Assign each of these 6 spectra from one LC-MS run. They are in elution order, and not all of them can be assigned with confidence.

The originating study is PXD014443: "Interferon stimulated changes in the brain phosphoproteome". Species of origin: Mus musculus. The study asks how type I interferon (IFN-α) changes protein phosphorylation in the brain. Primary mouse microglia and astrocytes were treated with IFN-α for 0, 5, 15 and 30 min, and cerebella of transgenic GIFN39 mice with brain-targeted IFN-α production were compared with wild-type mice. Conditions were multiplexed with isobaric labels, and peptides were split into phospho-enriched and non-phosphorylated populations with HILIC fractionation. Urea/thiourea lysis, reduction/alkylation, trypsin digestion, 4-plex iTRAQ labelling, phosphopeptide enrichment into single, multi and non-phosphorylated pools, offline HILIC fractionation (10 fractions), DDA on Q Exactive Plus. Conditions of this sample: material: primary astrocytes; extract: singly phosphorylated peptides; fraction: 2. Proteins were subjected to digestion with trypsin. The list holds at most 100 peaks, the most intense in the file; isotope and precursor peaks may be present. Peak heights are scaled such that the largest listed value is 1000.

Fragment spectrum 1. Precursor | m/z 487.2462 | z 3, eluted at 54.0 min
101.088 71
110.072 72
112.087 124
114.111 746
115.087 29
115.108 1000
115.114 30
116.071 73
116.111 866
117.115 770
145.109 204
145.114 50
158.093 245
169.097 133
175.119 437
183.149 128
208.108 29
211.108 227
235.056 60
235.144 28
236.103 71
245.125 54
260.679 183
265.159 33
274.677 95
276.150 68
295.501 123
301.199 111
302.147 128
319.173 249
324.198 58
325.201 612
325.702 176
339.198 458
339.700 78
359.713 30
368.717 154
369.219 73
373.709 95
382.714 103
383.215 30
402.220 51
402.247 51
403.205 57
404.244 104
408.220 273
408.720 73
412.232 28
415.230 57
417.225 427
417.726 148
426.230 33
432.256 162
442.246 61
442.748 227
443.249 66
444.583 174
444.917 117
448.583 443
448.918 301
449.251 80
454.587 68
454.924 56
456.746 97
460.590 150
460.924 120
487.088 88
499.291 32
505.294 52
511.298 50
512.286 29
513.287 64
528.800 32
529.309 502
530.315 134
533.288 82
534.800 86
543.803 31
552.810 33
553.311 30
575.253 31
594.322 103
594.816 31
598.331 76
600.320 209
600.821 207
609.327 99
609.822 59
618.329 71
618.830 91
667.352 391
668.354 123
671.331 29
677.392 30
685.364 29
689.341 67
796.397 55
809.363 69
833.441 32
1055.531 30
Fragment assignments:
175.119,y1
319.173,y3
432.256,y4
529.309,y5
265.159,y5++
276.150,b1
274.677,b2++
677.392,b3
339.198,b3++
382.714,b4++
158.093,y1-NH3
245.125,y2-NH3
302.147,y3-NH3
415.230,y4-NH3
511.298,y5-H2O
512.286,y5-NH3
598.331,y6-H3PO4
685.364,y7-H3PO4
543.803,y9-H3PO4++
373.709,b4-H2O++
833.441,b5-H3PO4
417.225,b5-H3PO4++
594.322,b9-H3PO4++
454.587,p-H3PO4+++
112.087,R-NH3 immonium
145.109,cleaved tag
114.111,reporter ion
115.108,reporter ion
115.114,reporter ion
116.111,reporter ion
117.115,reporter ion
339.700,b3++ M+1
383.215,b4++ M+1
417.726,b5-H3PO4++ M+1
454.924,p-H3PO4+++ M+1
530.315,y5 M+1
First choice: [+144.1021]-MK[+144.1021]ESS[+79.9663]PLGSR 95% or [+144.1021]-MK[+144.1021]ES[+79.9663]SPLGSR 5%
The peaks do not settle the modification site.
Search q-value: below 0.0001
Order taken from the database: G8-S9

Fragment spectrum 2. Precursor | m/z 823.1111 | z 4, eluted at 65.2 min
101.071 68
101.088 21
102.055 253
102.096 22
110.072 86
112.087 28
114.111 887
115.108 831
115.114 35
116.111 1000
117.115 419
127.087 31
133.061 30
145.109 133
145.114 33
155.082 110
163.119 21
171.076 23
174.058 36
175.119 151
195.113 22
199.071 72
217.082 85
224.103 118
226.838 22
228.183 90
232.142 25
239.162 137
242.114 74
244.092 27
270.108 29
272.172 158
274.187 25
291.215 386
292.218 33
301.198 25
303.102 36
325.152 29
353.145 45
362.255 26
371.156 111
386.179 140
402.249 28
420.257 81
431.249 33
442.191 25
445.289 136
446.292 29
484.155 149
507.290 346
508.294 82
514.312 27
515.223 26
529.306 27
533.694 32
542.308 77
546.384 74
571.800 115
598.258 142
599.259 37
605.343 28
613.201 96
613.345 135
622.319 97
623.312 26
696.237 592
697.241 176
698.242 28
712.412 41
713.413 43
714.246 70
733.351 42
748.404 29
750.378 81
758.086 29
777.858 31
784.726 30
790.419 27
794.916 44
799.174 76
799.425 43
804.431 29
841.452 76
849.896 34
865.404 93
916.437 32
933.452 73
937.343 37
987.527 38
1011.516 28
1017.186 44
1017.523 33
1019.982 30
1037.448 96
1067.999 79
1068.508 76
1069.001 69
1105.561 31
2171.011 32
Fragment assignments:
291.215,y1
420.257,y2
507.290,y3
622.319,y4
750.378,y5
865.404,y6
1037.448,y8
933.452,y14++
1067.999,y17++
484.155,b3
613.201,b4
714.246,b5
274.187,y1-NH3
402.249,y2-H2O
733.351,y5-NH3
386.179,b3-H3PO4
515.223,b4-H3PO4
696.237,b5-H2O
937.343,b8-H2O
224.103,internal PGS-H2O
242.114,internal PGS
270.108,internal PGD
371.156,internal PGSE
442.191,internal PGSEA
542.308,internal PGDK[+144.1021]
613.345,internal PGDK[+144.1021]A
712.412,internal PGDK[+144.1021]AV
101.071,Q immonium
102.055,E immonium
145.109,cleaved tag
114.111,reporter ion
115.108,reporter ion
115.114,reporter ion
116.111,reporter ion
117.115,reporter ion
292.218,y1 M+1
508.294,y3 M+1
697.241,b5-H2O M+1
698.242,b5-H2O M+2
1068.508,y17++ M+1
1069.001,y17++ M+2
First choice: [+144.1021]-S[+79.9663]GDETPGSEAPGDK[+144.1021]AVEEQGDDQDSEK[+144.1021] 90%
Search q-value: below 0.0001
Order taken from the database: S1-D3, P6-A10, P11-D13, K14-Q19, G20-D21

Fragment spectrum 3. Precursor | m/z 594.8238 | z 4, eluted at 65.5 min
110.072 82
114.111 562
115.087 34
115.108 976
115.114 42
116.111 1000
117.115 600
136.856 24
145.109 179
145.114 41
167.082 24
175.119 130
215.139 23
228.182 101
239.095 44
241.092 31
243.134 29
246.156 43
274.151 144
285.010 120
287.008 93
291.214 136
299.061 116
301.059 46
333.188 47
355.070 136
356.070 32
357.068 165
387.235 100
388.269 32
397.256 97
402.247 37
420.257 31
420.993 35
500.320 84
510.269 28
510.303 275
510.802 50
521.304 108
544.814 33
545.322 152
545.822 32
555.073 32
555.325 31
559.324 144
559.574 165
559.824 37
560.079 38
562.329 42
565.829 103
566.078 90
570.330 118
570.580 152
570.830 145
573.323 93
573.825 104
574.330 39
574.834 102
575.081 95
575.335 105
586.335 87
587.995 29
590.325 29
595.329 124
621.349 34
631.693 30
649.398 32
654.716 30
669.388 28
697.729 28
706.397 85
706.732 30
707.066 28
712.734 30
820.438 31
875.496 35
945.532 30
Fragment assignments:
291.214,y1
420.257,y2
521.304,y3
397.256,y4++
510.303,y6++
274.151,b1
387.235,b2
500.320,b3
545.322,b7++
402.247,y2-H2O
544.814,y7-H3PO4++
246.156,a1
570.330,p-H3PO4++++
590.325,p-H2O++++
145.109,cleaved tag
114.111,reporter ion
115.108,reporter ion
115.114,reporter ion
116.111,reporter ion
117.115,reporter ion
510.802,y6++ M+1
545.822,b7++ M+1
570.580,p-H3PO4++++ M+1
570.830,p-H3PO4++++ M+2
First choice: [+144.1021]-ELITTK[+144.1021]DTS[+79.9663]PEK[+144.1021]TEK[+144.1021] 95%
Order taken from the database: T4-D7, T8-S9, P10-E11

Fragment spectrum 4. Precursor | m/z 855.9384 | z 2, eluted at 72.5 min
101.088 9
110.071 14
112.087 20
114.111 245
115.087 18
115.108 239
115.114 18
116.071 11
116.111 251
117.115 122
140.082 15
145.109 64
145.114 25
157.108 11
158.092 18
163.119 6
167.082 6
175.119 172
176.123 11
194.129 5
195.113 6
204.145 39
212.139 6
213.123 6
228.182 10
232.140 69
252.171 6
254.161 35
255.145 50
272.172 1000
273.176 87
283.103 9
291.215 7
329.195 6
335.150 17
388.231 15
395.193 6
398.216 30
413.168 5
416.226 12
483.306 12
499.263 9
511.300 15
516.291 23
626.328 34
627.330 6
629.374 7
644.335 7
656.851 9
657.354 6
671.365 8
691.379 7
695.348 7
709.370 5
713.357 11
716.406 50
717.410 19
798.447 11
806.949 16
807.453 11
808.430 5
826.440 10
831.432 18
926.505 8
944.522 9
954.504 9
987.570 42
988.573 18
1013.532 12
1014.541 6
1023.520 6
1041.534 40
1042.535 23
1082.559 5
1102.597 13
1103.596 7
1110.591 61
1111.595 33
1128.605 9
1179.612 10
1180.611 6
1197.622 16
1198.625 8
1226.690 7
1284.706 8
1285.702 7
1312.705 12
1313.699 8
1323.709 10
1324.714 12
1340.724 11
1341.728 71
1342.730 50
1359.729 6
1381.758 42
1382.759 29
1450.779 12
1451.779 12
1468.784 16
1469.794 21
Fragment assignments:
175.119,y1
272.172,y2
987.570,y7
1102.597,y8
232.140,b1
329.195,b2
157.108,y1-H2O
158.092,y1-NH3
254.161,y2-H2O
255.145,y2-NH3
1284.706,y10-H3PO4
1381.758,y11-H3PO4
691.379,y11-H3PO4++
398.216,b3-H3PO4
511.300,b4-H3PO4
626.328,b5-H3PO4
713.357,b6-H3PO4
826.440,b7-H3PO4
954.504,b8-H3PO4
1226.690,b9-H3PO4
1341.728,b10-H3PO4
671.365,b10-H3PO4++
204.145,a1
806.949,p-H3PO4++
388.231,internal K[+144.1021]D
516.291,internal QK[+144.1021]D
629.374,internal IQK[+144.1021]D
112.087,R-NH3 immonium
145.109,cleaved tag
114.111,reporter ion
115.108,reporter ion
115.114,reporter ion
116.111,reporter ion
117.115,reporter ion
176.123,y1 M+1
273.176,y2 M+1
627.330,b5-H3PO4 M+1
807.453,p-H3PO4++ M+1
988.573,y7 M+1
1103.596,y8 M+1
1285.702,y10-H3PO4 M+1
1342.730,b10-H3PO4 M+1
1382.759,y11-H3PO4 M+1
First choice: [+144.1021]-SPS[+79.9663]IDSIQK[+144.1021]DPR 95%
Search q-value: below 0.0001
Order taken from the database: S3-I4, S6-D10

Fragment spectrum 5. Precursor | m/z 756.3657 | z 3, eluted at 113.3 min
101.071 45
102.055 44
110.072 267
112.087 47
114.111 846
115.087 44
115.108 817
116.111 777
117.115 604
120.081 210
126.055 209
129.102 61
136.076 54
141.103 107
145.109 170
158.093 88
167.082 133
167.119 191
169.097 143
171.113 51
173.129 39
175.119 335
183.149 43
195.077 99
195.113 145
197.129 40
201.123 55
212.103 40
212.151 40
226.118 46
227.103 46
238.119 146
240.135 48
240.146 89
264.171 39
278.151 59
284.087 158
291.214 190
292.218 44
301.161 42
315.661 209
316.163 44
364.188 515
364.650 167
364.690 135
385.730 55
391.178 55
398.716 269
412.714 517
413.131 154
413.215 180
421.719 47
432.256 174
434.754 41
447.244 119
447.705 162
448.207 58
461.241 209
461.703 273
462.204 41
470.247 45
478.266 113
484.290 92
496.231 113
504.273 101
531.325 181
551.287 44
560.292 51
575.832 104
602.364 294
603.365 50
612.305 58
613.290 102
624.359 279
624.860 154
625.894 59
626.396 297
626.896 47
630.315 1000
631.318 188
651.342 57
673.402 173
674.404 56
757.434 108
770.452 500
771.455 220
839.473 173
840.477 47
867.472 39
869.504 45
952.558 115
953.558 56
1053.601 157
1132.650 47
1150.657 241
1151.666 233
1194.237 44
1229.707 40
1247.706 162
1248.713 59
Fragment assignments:
175.119,y1
432.256,y4
531.325,y5
602.364,y6
673.402,y7
770.452,y8
385.730,y8++
391.178,b2
364.650,b4++
461.703,b6++
158.093,y1-NH3
839.473,y9-H3PO4
952.558,y10-H3PO4
1053.601,y11-H3PO4
1150.657,y12-H3PO4
575.832,y12-H3PO4++
1247.706,y13-H3PO4
624.359,y13-H3PO4++
630.315,b4-H3PO4
315.661,b4-H3PO4++
364.188,b5-H3PO4++
412.714,b6-H3PO4++
461.241,b7-H3PO4++
560.292,b9-H3PO4++
141.103,internal PA-CO
167.119,internal PP-CO
169.097,internal PA
171.113,internal AV
173.129,internal VT-CO
195.113,internal PP
201.123,internal VT
240.135,internal PAA
112.087,R-NH3 immonium
145.109,cleaved tag
114.111,reporter ion
115.108,reporter ion
116.111,reporter ion
117.115,reporter ion
316.163,b4-H3PO4++ M+1
364.690,b5-H3PO4++ M+1
413.215,b6-H3PO4++ M+1
462.204,b6++ M+1
603.365,y6 M+1
624.860,y13-H3PO4++ M+1
631.318,b4-H3PO4 M+1
674.404,y7 M+1
771.455,y8 M+1
840.477,y9-H3PO4 M+1
953.558,y10-H3PO4 M+1
1151.666,y12-H3PO4 M+1
1248.713,y13-H3PO4 M+1
First choice: [+144.1021]-MDRT[+79.9663]PPPPTLS[+79.9663]PAAVTVGR 99%
Order taken from the database: M1-D2, R3-T4, P7-S11, T16-G18

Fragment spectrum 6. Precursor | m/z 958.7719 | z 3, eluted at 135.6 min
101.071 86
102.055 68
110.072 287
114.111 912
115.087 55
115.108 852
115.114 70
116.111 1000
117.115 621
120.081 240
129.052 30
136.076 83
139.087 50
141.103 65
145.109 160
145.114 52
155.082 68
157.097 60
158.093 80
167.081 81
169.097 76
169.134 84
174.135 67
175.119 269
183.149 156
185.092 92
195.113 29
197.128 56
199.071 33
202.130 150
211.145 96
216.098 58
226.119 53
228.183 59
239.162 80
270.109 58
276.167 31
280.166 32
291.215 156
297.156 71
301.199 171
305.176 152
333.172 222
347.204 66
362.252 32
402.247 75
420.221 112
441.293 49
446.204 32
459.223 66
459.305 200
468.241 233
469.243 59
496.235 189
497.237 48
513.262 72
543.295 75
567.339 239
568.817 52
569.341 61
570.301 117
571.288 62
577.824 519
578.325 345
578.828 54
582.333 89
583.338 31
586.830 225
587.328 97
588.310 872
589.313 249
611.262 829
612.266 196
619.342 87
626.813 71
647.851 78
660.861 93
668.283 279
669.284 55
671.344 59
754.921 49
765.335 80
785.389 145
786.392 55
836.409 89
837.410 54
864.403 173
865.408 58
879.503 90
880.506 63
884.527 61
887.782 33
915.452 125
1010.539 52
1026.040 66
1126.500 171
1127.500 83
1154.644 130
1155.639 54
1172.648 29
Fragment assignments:
175.119,y1
276.167,y2
420.221,y4
588.310,y6
626.813,y11++
202.130,b1
333.172,b2
496.235,b3
611.262,b4
668.283,b5
765.335,b6
864.403,b7
1126.500,b9
158.093,y1-NH3
570.301,y6-H2O
571.288,y6-NH3
671.344,y7-H3PO4
785.389,y9-H3PO4
1154.644,y11-H3PO4
577.824,y11-H3PO4++
174.135,a1
305.176,a2
468.241,a3
836.409,a7
141.103,internal PA-CO
155.082,internal GP
169.097,internal PA
169.134,internal PV-CO
197.128,internal PV
216.098,internal AGS
226.119,internal PAG
270.109,internal DGP
459.223,internal PVFD
120.081,F immonium
136.076,Y immonium
145.109,cleaved tag
114.111,reporter ion
115.108,reporter ion
115.114,reporter ion
116.111,reporter ion
117.115,reporter ion
469.243,a3 M+1
497.237,b3 M+1
578.325,y11-H3PO4++ M+1
578.828,y11-H3PO4++ M+2
589.313,y6 M+1
612.266,b4 M+1
669.284,b5 M+1
786.392,y9-H3PO4 M+1
837.410,a7 M+1
865.408,b7 M+1
1127.500,b9 M+1
1155.639,y11-H3PO4 M+1
First choice: [+144.1021]-GMYDGPVFDLTTT[+79.9663]PK[+144.1021]GGT[+79.9663]PAGSTR 75% or [+144.1021]-GMYDGPVFDLT[+79.9663]TTPK[+144.1021]GGT[+79.9663]PAGSTR 15% or [+144.1021]-GMYDGPVFDLTT[+79.9663]TPK[+144.1021]GGT[+79.9663]PAGSTR 10%
The peaks do not settle the modification site.